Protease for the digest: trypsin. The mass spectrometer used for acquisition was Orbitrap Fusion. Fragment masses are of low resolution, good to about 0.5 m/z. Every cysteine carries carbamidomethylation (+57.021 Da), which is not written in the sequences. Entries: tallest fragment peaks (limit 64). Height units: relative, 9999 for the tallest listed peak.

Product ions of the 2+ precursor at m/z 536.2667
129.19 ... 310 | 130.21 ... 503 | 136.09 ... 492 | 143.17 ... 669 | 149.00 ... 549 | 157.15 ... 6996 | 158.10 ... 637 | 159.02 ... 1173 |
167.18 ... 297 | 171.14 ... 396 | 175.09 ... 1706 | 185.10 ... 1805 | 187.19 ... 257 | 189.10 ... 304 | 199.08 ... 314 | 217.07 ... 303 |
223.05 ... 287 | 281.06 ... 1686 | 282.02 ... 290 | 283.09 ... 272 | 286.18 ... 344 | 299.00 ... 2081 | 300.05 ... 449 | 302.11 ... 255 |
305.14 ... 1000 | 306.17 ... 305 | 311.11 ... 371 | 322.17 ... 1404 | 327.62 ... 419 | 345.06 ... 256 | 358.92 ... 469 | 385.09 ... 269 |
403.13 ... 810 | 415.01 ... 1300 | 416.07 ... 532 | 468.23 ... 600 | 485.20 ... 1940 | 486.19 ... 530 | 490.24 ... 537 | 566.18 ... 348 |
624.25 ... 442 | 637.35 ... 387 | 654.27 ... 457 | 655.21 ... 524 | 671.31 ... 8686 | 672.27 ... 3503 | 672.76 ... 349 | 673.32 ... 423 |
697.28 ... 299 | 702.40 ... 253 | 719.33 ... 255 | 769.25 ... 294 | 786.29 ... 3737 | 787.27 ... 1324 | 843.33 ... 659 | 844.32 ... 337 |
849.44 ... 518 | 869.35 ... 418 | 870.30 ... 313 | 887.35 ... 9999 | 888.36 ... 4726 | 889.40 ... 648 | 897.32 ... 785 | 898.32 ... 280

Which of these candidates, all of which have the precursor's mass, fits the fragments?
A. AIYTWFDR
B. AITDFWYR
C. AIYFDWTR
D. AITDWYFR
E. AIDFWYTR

It is D, AITDWYFR.

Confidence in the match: confident
Marked peaks:
ion	m/z
immonium Y	136.09
a2	157.15
immonium W	159.02
b2-H2O	167.18
y1	175.09
b2	185.10
b3	286.18
y2-NH3	305.14
y2	322.17
y3-NH3	468.23
y3	485.20
y3 13C	486.19
y4-NH3	654.27
y4	671.31
y4 13C	672.27
y5-NH3	769.25
y5	786.29
y5 13C	787.27
y6	887.35
y6 13C	888.36
b7	897.32
b7 13C	898.32